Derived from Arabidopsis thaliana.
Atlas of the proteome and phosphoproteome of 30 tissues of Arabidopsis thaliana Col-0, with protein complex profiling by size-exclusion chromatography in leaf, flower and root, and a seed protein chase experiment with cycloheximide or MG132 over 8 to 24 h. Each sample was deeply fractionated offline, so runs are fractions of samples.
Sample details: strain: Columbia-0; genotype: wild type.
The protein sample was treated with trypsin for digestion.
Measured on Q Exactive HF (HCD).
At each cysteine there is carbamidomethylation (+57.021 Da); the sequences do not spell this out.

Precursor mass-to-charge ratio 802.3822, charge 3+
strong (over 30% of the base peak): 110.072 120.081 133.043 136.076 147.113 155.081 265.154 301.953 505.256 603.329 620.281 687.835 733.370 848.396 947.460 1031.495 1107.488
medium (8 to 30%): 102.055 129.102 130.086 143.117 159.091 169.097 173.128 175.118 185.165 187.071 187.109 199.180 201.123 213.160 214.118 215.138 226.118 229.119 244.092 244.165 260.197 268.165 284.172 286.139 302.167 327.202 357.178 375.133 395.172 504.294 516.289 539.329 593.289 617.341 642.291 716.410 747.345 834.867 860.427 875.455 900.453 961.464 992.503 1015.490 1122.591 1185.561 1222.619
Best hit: IYAHDFIGNPGLCVDLDGLCR [almost certain]
Chemical formula: C105H161N29O32S2
Calculated monoisotopic mass: 2404.1304 Da
Mass error: -2.3 ppm
Cleavages seen: 11 of 20
Observed mass: 2404.125 Da
Residues whose order the peaks leave open: I1-F6, G8-N9, P10-G11, G18-C20
Peak assignments: 175.118 is y1 +R; 505.256 is y4 +GLC; 620.281 is y5 +D; 733.370 is y6 +L; 848.396 is y7 +D; 947.460 is y8 +V; 1107.488 is y9 +C; 687.835 is y12²⁺ +PGL; 747.345 is b6; 860.427 is b7 +I; 1031.495 is b9 +GN; 1185.561 is b11 +PG; 593.289 is b11²⁺; 155.081 is internal PG; 201.123 is internal DL-CO; 229.119 is internal DL; 268.165 is internal PGL; 286.139 is internal LDG; 375.133 is internal CVD; 642.291 is internal PGLCVD; 110.072 is Imm-H; 120.081 is Imm-F; 133.043 is Imm-C(cam); 136.076 is Imm-Y